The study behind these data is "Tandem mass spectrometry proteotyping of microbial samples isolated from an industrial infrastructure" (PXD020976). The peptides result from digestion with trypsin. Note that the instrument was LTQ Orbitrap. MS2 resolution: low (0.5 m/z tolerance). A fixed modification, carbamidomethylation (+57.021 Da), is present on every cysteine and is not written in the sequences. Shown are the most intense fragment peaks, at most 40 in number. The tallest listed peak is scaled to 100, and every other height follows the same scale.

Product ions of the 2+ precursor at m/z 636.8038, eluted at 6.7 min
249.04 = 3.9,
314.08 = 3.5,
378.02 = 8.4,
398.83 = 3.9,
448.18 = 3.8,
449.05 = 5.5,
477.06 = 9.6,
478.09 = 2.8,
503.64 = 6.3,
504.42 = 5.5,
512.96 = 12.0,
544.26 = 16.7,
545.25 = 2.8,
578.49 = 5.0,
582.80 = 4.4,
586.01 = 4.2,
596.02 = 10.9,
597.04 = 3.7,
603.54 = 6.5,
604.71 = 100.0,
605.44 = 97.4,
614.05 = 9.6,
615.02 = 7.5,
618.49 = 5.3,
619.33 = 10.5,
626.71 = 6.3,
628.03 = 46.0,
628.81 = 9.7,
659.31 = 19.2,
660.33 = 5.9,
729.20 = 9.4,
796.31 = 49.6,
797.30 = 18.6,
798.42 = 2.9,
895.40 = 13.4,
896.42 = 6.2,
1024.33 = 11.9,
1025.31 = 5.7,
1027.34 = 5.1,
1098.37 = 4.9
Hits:
- TM[+15.9949]EVHDNAIAR [secure]
Modified residues: oxidation on M2 | Calculated monoisotopic mass: 1271.5928 Da | Share of listed intensity explained: 51% | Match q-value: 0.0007 | Protein: Alkyl hydroperoxide reductase C (ahpC, A0A1C0XPY9) | Location: 133-143 | Measured neutral mass: 1271.593 Da | Order taken from the database: T1-M2, N7-I9
Peak assignments:
249.04 = 3.9 [b2],
314.08 = 3.5 [?],
378.02 = 8.4 [b3],
398.83 = 3.9 [y7++],
448.18 = 3.8 [y8++],
449.05 = 5.5 [a4],
477.06 = 9.6 [b4],
478.09 = 2.8 [b4 iso1],
503.64 = 6.3 [y9-H2O++],
504.42 = 5.5 [?],
512.96 = 12.0 [y9++],
544.26 = 16.7 [y5],
545.25 = 2.8 [y5 iso1],
578.49 = 5.0 [?],
582.80 = 4.4 [?],
586.01 = 4.2 [?],
596.02 = 10.9 [b5-H2O],
597.04 = 3.7 [b5-H2O iso1],
603.54 = 6.5 [?],
604.71 = 100.0 [?],
605.44 = 97.4 [?],
614.05 = 9.6 [b5],
615.02 = 7.5 [?],
618.49 = 5.3 [?],
619.33 = 10.5 [?],
626.71 = 6.3 [?],
628.03 = 46.0 [p-H2O++],
628.81 = 9.7 [?],
659.31 = 19.2 [y6],
660.33 = 5.9 [y6 iso1],
729.20 = 9.4 [b6],
796.31 = 49.6 [y7],
797.30 = 18.6 [y7 iso1],
798.42 = 2.9 [?],
895.40 = 13.4 [y8],
896.42 = 6.2 [?],
1024.33 = 11.9 [y9],
1025.31 = 5.7 [y9 iso1],
1027.34 = 5.1 [b9],
1098.37 = 4.9 [b10]